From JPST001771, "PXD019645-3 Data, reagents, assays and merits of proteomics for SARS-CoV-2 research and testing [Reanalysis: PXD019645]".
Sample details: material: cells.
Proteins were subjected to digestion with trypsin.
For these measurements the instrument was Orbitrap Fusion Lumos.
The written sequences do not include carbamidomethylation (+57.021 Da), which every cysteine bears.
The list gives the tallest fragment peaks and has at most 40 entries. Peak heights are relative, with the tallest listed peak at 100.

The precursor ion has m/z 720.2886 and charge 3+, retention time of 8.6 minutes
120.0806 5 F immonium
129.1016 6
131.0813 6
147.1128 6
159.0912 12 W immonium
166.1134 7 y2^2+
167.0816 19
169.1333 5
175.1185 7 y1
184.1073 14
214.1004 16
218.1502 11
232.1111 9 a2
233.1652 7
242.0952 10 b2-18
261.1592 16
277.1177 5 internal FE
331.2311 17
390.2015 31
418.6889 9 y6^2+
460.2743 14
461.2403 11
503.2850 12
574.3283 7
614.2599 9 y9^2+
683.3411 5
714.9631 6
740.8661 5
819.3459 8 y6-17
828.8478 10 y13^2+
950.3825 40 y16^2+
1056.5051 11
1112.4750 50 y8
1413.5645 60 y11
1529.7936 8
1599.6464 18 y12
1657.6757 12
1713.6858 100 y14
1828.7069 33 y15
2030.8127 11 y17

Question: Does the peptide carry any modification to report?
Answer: No.

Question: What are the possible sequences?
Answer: QMADGGWGEDFESCEERR (99%)